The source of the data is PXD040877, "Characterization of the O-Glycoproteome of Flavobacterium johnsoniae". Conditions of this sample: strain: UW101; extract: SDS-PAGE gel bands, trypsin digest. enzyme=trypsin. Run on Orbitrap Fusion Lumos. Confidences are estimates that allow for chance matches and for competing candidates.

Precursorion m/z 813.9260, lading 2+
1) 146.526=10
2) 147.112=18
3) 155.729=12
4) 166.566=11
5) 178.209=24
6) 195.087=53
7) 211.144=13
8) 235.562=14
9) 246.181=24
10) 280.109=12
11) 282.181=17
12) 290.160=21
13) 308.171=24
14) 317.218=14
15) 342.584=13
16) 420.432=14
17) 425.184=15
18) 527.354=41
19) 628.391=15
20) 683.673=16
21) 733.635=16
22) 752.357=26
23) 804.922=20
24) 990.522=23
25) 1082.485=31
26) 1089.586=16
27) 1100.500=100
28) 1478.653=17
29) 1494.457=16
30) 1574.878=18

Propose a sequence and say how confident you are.
HGIETVDFSNPLAVK - firm, 99%

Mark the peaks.
147.11: y1 | 195.09: b2 | 211.14: int(PL) | 246.18: y2 | 282.18: int(PLA) | 290.16: b3-H2O | 308.17: b3 | 317.22: y3 | 527.35: y5 | 752.36: b7 | 804.92: precursor-H2O^2+ | 990.52: y9 | 1082.49: b10-H2O | 1089.59: y10 | 1100.50: b10

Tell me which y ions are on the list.
y1, y2, y3, y5, y9 and y10.

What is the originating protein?
Ribosomal RNA large subunit methyltransferase F (rlmF, A5FHX5), residues 43 to 57.

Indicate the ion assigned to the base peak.
Ion: b10. m/z: 1100.500. Corresponds to the first 10 residues (HGIETVDFSN), charge 1+.